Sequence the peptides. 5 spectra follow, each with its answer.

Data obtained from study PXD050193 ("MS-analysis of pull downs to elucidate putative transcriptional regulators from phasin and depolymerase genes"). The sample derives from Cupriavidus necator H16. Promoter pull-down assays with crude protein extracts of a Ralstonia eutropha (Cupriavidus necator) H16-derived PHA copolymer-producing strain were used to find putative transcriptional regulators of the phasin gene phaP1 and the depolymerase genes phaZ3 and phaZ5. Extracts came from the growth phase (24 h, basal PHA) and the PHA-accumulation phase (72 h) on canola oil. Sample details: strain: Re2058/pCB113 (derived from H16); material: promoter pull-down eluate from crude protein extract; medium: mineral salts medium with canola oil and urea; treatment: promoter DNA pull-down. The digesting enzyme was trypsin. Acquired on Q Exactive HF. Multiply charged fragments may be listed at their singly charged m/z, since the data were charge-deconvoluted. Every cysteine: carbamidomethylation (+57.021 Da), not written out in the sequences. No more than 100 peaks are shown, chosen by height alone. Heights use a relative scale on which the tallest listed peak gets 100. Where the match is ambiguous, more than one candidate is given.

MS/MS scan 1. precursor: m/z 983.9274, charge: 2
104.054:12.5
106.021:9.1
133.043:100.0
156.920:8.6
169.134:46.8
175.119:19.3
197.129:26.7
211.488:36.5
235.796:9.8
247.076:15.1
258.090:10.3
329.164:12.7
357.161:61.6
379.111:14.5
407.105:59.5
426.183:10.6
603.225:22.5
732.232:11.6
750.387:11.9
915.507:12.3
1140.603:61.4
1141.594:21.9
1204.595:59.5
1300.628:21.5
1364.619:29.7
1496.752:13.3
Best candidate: MDCPVCPQTQLVM(+15.99)SER [fairly confident, 90%]
Error: -0.7 ppm
Assignments: 175.119 (y(1)), 750.387 (y(6)), 1204.595 (y(10)), 1364.619 (y(11)), 247.076 (b(2)), 407.105 (b(3)), 603.225 (b(5)), 1140.603 (y(10)-CH4SO), 1300.628 (y(11)-CH4SO), 1496.752 (y(13)-CH4SO), 379.111 (a(3)), 357.161 (int(CPV)), 104.054 (imm(M)), 133.043 (imm(C(cam)))

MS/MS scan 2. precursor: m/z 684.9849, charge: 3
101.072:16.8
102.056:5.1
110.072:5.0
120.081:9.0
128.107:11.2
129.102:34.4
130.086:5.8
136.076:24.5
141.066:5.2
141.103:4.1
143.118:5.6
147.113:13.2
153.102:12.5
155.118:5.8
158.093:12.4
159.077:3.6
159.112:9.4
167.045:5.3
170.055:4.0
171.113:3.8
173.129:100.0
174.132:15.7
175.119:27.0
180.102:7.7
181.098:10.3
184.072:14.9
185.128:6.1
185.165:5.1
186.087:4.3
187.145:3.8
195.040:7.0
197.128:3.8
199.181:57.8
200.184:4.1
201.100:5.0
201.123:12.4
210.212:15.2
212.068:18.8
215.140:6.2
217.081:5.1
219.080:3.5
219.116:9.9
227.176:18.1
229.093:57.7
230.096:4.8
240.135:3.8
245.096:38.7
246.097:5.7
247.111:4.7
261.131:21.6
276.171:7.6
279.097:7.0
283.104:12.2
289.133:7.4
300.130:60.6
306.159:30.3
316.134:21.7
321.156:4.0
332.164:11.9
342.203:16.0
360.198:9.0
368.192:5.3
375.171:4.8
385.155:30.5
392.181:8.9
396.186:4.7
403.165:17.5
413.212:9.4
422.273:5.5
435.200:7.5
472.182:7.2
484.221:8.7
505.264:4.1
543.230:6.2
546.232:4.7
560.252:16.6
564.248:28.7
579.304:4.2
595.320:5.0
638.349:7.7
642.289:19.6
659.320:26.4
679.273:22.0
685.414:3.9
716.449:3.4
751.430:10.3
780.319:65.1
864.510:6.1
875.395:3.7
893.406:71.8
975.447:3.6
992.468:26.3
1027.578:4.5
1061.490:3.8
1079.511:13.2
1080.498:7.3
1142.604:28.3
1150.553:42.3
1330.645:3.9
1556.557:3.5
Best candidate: NNAIM(+15.99)VPM(+15.99)ASVLTDEEMR [confident, 99%]
Error: +0.1 ppm
Assignments: 175.119 (y(1)), 306.159 (y(2)), 435.200 (y(3)), 564.248 (y(4)), 679.273 (y(5)), 780.319 (y(6)), 893.406 (y(7)), 992.468 (y(8)), 1079.511 (y(9)), 1150.553 (y(10)), 229.093 (b(2)), 300.130 (b(3)), 413.212 (b(4)), 560.252 (b(5)), 659.320 (b(6)), 1061.490 (b(10)), 158.093 (y(1)-NH3), 289.133 (y(2)-NH3), 546.232 (y(4)-H2O), 875.395 (y(7)-H2O), 975.447 (y(8)-NH3), 212.068 (b(2)-NH3), 283.104 (b(3)-NH3), 396.186 (b(4)-NH3), 543.230 (b(5)-NH3), 595.320 (b(6)-CH4SO), 642.289 (b(6)-NH3), 201.100 (a(2)), 141.066 (int(AS-H2O)), 159.077 (int(AS)), 185.128 (int(AI)), 186.087 (int(NA)), 187.145 (int(LT-CO)), 197.128 (int(VP)), 215.140 (int(LT)), 217.081 (int(TD)), 219.080 (int(M(+15.99)A)), 219.116 (int(M(+15.99)V-CO)), 245.096 (int(PM(+15.99))), 247.111 (int(M(+15.99)V)), 316.134 (int(PM(+15.99)A)), 332.164 (int(AIM(+15.99))), 360.198 (int(IM(+15.99)V)), 403.165 (int(PM(+15.99)AS)), 102.056 (imm(E)), 230.096 (b(2) 13C), 246.097 (int(PM(+15.99)) 13C)

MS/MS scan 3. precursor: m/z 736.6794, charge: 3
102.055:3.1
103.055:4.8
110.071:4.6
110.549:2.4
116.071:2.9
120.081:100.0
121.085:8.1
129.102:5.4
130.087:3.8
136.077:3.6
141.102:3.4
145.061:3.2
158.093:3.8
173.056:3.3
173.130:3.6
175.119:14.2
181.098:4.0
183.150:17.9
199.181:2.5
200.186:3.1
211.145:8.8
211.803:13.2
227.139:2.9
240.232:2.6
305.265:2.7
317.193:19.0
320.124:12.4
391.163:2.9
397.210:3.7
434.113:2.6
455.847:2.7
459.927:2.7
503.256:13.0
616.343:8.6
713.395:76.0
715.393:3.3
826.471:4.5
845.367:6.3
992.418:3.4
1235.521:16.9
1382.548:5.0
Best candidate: DGFASLREDEDM(+15.99)LPLADAAR [confident, 99%]
Error: -0.0 ppm
Assignments: 175.119 (y(1)), 317.193 (y(3)), 503.256 (y(5)), 616.343 (y(6)), 713.395 (y(7)), 826.471 (y(8)), 173.056 (b(2)), 320.124 (b(3)), 391.163 (b(4)), 1235.521 (b(11)), 1382.548 (b(12)), 158.093 (y(1)-NH3), 145.061 (a(2)), 183.150 (int(LP-CO)), 211.145 (int(LP)), 397.210 (int(PLAD)), 102.055 (imm(E)), 120.081 (imm(F)), 121.085 (imm(F) 13C)

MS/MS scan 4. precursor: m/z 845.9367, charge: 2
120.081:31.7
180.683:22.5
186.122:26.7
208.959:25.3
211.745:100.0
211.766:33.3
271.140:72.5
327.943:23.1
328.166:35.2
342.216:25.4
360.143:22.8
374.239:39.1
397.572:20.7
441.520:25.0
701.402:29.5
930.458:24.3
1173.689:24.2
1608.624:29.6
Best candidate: VGNVFMIGGDPMVVQK [fairly confident, 90%]
Error: +0.4 ppm
Assignments: 374.239 (y(3)), 701.402 (y(6)), 930.458 (y(9)), 271.140 (b(3)), 120.081 (imm(F))

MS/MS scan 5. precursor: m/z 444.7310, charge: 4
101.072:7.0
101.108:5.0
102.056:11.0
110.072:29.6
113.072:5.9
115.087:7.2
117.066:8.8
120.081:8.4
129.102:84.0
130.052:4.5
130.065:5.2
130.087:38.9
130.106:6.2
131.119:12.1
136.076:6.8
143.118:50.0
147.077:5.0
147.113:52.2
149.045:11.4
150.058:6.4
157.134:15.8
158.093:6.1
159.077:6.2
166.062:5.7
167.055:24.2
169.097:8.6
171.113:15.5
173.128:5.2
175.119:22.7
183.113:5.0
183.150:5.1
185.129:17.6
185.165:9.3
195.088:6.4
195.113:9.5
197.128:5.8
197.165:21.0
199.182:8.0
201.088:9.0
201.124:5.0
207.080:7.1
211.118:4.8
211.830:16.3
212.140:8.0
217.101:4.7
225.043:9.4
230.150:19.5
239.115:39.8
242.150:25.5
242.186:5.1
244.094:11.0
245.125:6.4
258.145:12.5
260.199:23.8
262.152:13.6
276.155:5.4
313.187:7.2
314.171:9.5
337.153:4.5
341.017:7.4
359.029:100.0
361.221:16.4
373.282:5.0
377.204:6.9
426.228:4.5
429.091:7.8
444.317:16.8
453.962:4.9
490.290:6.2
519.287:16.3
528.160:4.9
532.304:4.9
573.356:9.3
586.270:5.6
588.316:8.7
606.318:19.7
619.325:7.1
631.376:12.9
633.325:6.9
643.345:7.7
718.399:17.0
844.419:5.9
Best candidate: THSM(+15.99)LKDQVM(+15.99)EALLK [fairly confident, 90%]
Error: -0.5 ppm
Assignments: 147.113 (y(1)), 260.199 (y(2)), 373.282 (y(3)), 573.356 (y(5)), 239.115 (b(2)), 586.270 (b(5)), 129.102 (y(1)-H2O), 130.087 (y(1)-NH3), 242.186 (y(2)-H2O), 211.118 (a(2)), 101.072 (imm(Q)), 101.108 (imm(K)), 102.056 (imm(E)), 110.072 (imm(H))